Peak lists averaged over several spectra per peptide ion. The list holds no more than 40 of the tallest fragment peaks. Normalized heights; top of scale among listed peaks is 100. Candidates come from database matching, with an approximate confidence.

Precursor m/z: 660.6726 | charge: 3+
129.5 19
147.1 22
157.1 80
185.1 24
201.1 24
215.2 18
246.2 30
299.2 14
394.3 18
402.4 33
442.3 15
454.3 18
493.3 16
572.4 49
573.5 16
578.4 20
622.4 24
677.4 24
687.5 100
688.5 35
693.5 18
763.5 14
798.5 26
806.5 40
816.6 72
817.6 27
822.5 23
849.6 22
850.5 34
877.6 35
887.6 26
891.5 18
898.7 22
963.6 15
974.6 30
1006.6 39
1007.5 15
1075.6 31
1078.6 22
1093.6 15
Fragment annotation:
147.1 → y1 +K
246.2 → y2 +V
402.4 → y4 +GV
572.4 → y6 +GI
687.5 → y7 +N[Deamidated]
816.6 → y8 +E
887.6 → y9 +A
974.6 → y10 +S
898.7 → y18^2
185.1 → b2 +AI
299.2 → b3 +N
578.4 → b6 +AAH
677.4 → b7 +V
806.5 → b8 +E
877.6 → b9 +A
1006.6 → b10 +E
1093.6 → b11 +S
798.5 → y8-H2O
1075.6 → b11-H2O
157.1 → a2
849.6 → a9
573.5 → y6 M+1
688.5 → y7 M+1
817.6 → y8 M+1
1007.5 → b10 M+1
Peptide matches:
#1 AINAAHVEAESAEN[Deamidated]GIGVVK (0.99)
Theoretical neutral mass: 1978.9960 Da; Share of listed intensity explained: 74%; Order not shown by the fragments: A1-I2, A4-H6, G15-I16, G17-V18

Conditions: The biological source of the sample is Zea mays. Fragmentation = HCD. Fragments were measured at unit resolution, so match them within 0.5 m/z.